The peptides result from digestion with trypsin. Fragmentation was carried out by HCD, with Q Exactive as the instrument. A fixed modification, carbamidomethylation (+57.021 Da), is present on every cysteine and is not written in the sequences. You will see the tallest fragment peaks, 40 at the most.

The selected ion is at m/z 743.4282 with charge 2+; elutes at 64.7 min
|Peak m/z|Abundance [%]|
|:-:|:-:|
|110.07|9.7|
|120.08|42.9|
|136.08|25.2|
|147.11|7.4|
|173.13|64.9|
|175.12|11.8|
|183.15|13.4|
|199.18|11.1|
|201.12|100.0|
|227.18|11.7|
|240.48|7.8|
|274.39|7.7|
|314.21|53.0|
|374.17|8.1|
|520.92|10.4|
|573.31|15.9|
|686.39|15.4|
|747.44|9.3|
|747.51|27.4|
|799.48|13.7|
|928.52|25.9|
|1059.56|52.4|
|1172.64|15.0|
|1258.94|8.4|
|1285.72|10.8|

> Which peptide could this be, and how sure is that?
  TVLIMELINNVAR (confidence 99%)

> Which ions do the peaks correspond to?
173.13 is a2+, 175.12 is y1+, 199.18 is int. LI-CO, 201.12 is b2+, 227.18 is int. LI, 314.21 is b3+, 374.17 is int. IME, 573.31 is y5+, 686.39 is y6+, 799.48 is y7+, 928.52 is y8+, 1059.56 is y9+, 1172.64 is y10+, 1285.72 is y11+

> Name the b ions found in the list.
b2 and b3.

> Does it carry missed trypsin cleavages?
No site was missed.

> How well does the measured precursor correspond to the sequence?
m/z calculated: 743.4265. Resulting error: +2.3 ppm.